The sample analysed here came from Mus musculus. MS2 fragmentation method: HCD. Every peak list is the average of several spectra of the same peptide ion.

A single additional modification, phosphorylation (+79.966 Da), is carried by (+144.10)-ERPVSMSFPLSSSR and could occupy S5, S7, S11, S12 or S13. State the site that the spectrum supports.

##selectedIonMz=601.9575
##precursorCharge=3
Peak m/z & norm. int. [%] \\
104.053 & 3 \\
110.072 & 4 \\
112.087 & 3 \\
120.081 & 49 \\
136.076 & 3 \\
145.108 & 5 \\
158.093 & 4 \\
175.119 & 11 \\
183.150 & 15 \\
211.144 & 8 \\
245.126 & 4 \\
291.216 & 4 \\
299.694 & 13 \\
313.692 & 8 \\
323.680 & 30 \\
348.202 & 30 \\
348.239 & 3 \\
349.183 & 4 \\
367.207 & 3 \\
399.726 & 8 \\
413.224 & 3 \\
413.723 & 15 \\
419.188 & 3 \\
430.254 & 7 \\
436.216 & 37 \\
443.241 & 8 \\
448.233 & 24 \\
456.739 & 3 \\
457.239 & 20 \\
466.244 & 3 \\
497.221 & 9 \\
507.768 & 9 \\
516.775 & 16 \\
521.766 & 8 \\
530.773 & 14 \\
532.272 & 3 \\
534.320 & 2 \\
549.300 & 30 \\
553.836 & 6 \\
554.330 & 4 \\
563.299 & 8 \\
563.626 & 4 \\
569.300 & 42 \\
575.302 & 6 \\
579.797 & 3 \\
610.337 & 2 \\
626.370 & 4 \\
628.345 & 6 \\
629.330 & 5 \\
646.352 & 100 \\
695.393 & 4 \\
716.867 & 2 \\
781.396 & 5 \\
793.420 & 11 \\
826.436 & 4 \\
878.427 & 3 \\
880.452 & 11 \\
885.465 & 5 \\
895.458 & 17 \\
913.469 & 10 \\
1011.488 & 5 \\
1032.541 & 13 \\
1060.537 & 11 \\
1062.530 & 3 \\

When tested against y8 at 880.452 and y9 at 1011.488, the placement at S5 holds and the placement at S7 does not. It is S5, and not S11, that fits y6^2+ at 323.680, y4 at 436.216 and y6 at 646.352. S5, not S12, is consistent with y6^2+ at 323.680, y4 at 436.216 and y6 at 646.352. The site is S5: (+144.10)-ERPVS(+79.97)MSFPLSSSR.

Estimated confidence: high, 99%
Interpreted peaks:
ion	m/z
y6	646.352
F immonium	120.081
p-H3PO4^3+	569.300
y4	436.216
y6^2+	323.680
b5-H3PO4^2+	348.202
y5	549.300
b7-H3PO4^2+	457.239
internal-PL-CO	183.150
b6-H3PO4^2+	413.723
b8-H3PO4^2+	530.773
y7	793.420
y1	175.119
y8	880.452
b8-H3PO4	1060.537
b7-H3PO4	913.469
b7-H2O^2+	497.221
internal-PL	211.144
b4^2+	313.692
b2	430.254
y6-H2O	628.345
y9	1011.488
cleaved tag	145.108
y6-NH3	629.330
y2-NH3	245.126
y3	349.183
b6-H3PO4	826.436
b5-H3PO4	695.393
y1-NH3	158.093
b4	626.370
M immonium	104.053
b2-NH3	413.224
y4-NH3	419.188
R-NH3 immonium	112.087
y5-NH3	532.272
y13-H3PO4^2+	716.867